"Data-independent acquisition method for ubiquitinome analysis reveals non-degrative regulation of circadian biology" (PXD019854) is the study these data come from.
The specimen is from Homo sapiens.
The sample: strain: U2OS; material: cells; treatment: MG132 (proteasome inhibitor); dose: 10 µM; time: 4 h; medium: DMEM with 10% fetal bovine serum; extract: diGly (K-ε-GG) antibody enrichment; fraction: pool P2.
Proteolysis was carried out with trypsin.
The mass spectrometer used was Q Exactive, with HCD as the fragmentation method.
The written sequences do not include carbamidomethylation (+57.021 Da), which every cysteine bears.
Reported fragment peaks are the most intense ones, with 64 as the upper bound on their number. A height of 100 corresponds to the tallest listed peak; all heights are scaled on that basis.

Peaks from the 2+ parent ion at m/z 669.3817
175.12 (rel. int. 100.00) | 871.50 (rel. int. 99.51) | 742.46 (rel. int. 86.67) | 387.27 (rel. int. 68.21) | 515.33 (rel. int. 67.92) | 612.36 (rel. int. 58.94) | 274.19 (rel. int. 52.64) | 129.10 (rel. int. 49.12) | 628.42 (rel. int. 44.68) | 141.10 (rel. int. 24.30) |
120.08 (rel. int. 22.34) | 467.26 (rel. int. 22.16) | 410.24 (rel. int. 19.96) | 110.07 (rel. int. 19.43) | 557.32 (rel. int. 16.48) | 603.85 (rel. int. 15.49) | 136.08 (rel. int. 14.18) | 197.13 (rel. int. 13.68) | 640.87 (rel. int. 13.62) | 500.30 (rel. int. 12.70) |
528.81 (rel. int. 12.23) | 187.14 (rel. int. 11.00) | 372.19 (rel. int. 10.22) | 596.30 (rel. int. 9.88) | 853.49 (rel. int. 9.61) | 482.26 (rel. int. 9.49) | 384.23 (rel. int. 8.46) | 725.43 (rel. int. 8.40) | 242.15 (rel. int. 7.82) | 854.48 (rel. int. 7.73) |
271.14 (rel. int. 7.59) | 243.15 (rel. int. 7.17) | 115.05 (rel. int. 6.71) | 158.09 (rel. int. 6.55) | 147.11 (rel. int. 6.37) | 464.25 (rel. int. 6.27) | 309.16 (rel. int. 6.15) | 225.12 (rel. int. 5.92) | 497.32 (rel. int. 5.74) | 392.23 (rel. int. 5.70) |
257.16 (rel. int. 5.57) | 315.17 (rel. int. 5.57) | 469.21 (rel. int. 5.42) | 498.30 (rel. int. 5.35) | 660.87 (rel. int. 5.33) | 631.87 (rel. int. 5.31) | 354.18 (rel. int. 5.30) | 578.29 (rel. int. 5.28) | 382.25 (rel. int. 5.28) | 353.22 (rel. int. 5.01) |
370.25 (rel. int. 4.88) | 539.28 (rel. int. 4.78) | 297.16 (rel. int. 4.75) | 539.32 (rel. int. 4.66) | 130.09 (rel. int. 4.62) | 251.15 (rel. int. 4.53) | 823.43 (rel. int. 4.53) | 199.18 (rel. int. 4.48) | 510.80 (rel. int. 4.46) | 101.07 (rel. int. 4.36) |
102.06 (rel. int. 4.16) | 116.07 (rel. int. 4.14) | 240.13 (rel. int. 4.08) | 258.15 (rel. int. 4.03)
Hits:
1. (-17.03)-QLK(+114.04)ENLQLVR (0.99)
Mods: cyclisation to pyroglutamate on the N-terminus and a diglycine remnant of ubiquitin on K3
Molecular formula: C58H100N18O18
Error: +1.9 ppm
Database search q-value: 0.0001
Precursor neutral mass: 1336.749 Da
Residues the ladder does not order: Q1-L2
Marked peaks: y(1) 175.12 | y(7) 871.50 | y(6) 742.46 | y(3) 387.27 | y(4) 515.33 | y(2) 274.19 | y(5) 628.42 | b(3) 467.26 | y(8)²⁺ 557.32 | a(2) 197.13 | K(+114.04)E internal 372.19 | b(4) 596.30 | y(7)-H2O 853.49 | y(6)-NH3 725.43 | LQ internal 242.15 | y(7)-NH3 854.48 | y(1)-NH3 158.09 | b(2) 225.12 | y(4)-H2O 497.32 | y(2)-NH3 257.16 | y(4)-NH3 498.30 | prec-NH3²⁺ 660.87 | K(+114.04)E-H2O internal 354.18 | b(4)-H2O 578.29 | y(3)-NH3 370.25 | b(6) 823.43 | imm Q 101.07 | imm E 102.06